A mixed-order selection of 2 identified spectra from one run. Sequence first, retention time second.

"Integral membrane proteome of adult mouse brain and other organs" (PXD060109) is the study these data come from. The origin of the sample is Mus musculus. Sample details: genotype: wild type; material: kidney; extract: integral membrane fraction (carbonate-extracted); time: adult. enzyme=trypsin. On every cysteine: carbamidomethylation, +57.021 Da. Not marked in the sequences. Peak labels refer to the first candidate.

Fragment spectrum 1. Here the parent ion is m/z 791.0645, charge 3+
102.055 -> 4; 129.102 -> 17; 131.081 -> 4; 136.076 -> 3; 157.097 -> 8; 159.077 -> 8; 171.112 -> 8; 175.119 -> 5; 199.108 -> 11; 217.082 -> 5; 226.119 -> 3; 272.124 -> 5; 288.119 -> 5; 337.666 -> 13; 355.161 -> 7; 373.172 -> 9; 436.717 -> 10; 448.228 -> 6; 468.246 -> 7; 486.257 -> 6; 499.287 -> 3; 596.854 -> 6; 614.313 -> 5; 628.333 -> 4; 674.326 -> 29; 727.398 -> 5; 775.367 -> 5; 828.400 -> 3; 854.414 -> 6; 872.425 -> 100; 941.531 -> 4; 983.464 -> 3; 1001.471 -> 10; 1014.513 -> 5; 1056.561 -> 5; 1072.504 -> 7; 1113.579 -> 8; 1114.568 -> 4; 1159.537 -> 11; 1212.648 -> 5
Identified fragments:
175.119	y1 +R
448.228	y3 +SW
674.326	y5 +PE
337.666	y5^2
775.367	y6 +T
872.425	y7 +P
436.717	y7^2
1001.471	y8 +E
1072.504	y9 +A
1159.537	y10 +S
157.097	b2 +GV
272.124	b3 +D
373.172	b4 +T
486.257	b5 +I
941.531	b9
1056.561	b10 +D
1113.579	b11 +G
1212.648	b12 +V
854.414	y7-18
983.464	y8-18
355.161	b4-18
468.246	b5-18
129.102	a2
131.081	int SA-28
159.077	int SA
171.112	int PT-28
199.108	int PT
217.082	int DT
288.119	int SAE
102.055	E immonium
Sequence: GVDTILDKVDGVSAEPTPESWR (confidence 99%)
Recorded at 116.4 min

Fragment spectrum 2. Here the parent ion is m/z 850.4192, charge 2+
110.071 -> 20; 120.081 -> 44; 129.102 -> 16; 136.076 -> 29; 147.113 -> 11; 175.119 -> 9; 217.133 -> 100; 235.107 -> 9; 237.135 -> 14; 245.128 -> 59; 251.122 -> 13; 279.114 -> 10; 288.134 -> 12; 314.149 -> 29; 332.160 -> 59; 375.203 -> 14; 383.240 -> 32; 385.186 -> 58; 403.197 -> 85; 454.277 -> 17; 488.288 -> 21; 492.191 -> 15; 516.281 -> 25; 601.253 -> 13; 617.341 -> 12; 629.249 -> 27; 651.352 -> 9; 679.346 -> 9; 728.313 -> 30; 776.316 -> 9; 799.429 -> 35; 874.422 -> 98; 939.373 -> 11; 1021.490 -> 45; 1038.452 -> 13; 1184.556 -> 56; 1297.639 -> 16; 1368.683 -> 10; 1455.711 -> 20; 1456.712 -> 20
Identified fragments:
147.113	y1 +K
383.240	y3 +HV
454.277	y4 +A
617.341	y5 +Y
874.422	y7 +PC
1021.490	y8 +F
1184.556	y9 +Y
1297.639	y10 +I
1368.683	y11 +A
1455.711	y12 +S
245.128	b2 +PF
332.160	b3 +S
403.197	b4 +A
516.281	b5 +I
679.346	b6 +Y
129.102	y1-18
314.149	b3-18
385.186	b4-18
217.133	a2
375.203	a4
488.288	a5
651.352	a6
235.107	int FS
237.135	int HV
492.191	int PCYA
629.249	int PCYAH
110.071	H immonium
120.081	F immonium
136.076	Y immonium
1456.712	y12 iso1
Sequence: PFSAIYFPCYAHVK (confidence 99%)
Recorded at 128.5 min